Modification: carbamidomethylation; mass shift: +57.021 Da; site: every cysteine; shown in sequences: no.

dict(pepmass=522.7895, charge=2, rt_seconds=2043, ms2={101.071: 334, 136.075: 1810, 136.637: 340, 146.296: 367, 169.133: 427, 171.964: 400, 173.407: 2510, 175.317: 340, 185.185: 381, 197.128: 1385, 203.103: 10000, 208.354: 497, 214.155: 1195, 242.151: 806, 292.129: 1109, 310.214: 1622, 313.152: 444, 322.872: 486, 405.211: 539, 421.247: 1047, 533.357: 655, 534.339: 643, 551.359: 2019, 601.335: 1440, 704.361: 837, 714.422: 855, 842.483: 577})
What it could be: {"QLPVIYQPS": "confident"}
PTMs: none
Chemical formula: C49H77N11O14
Monoisotopic mass: 1043.5651 Da
Precursor mass error: -0.7 ppm
Intensity explained: 76%
Backbone bonds with an ion: 4 of 8
Protein match: Periplasmic oligopeptide-binding protein (oppA, A0A0D8FXN5)
Residues: 586-594
Neutral mass: 1043.564 Da
Specificity: one end was not made by the enzyme
Peak assignments: {"101.07": "a1", "136.08": "imm Y", "169.13": "internal PV-CO", "197.13": "internal PV", "203.10": "y2", "214.16": "a2", "242.15": "b2", "292.13": "internal YQ", "310.21": "internal LPV", "313.15": "y3-H2O", "421.25": "b4-NH3", "551.36": "b5", "601.34": "internal PVIYQ", "714.42": "b6", "842.48": "b7"}

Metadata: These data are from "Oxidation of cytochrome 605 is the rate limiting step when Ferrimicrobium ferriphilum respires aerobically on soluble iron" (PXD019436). The sample was obtained from Ferrimicrobium acidiphilum DSM 19497. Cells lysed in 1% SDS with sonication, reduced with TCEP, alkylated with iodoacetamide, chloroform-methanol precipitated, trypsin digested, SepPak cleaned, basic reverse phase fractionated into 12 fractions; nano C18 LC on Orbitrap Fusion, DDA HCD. Conditions of this sample: strain: DSM 19497; material: cells. The proteins underwent trypsin digestion. The instrument was Orbitrap Fusion, and the fragmentation method was HCD.